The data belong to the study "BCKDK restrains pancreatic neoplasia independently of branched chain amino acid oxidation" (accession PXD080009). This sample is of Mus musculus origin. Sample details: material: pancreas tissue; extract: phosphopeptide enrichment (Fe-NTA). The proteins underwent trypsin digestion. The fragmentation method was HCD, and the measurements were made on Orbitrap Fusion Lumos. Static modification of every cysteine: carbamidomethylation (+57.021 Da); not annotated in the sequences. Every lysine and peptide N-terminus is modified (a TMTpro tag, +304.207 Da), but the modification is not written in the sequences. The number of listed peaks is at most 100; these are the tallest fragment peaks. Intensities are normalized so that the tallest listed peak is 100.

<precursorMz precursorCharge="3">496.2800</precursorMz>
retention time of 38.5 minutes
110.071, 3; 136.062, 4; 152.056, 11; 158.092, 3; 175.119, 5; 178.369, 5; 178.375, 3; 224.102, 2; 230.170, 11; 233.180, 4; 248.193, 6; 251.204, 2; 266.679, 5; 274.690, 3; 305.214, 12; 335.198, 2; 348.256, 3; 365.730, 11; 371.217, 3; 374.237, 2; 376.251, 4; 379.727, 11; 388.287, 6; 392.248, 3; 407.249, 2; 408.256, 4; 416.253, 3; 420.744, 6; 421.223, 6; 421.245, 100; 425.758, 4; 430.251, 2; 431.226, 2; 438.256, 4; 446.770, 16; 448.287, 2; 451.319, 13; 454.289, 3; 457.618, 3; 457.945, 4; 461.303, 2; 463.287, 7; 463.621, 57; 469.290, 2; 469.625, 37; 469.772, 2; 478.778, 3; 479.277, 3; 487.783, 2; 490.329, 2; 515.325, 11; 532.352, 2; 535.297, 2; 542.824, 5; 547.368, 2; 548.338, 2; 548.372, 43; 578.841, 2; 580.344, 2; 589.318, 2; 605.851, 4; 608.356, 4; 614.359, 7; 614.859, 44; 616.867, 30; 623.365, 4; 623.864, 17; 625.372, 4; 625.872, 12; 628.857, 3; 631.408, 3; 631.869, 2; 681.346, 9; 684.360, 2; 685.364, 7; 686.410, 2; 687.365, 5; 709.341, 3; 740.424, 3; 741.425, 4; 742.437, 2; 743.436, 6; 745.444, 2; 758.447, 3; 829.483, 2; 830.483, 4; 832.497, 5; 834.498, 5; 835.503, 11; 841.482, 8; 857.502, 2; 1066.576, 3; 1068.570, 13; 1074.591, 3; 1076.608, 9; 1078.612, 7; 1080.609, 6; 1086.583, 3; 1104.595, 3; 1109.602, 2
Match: ARPET[+79.9663]PK, 0.98
Mods: phosphorylation on T5
Chemical formula: C50[13C]14H110N13[15N]4O20P
Calculated mass: 1485.8202 Da
Precursor mass error: -1.3 ppm
Bond coverage: 5 of 6
Source protein: Nipped-B-like protein (Nipbl, Q6KCD5)
Location: 698-704
Taxon: Mus musculus
Residues the ladder does not order: P3-E4
Fragment annotation: 421.25 b(5)-H3PO4++ | 463.62 p-H3PO4+++ | 548.37 y(2) | 451.32 y(1) | 305.21 cleaved tag | 379.73 b(4)++ | 515.33 b(2)-NH3 | 841.48 b(5)-H3PO4 | 266.68 b(2)++ | 376.25 b(1) | 741.43 b(4)-NH3 | 631.41 y(3)-H3PO4 | 758.45 b(4) | 274.69 y(2)++ | 371.22 b(4)-NH3++ | 348.26 a(1) | 469.77 b(6)-H3PO4++ | 857.50 y(5)-H3PO4 | 532.35 b(2)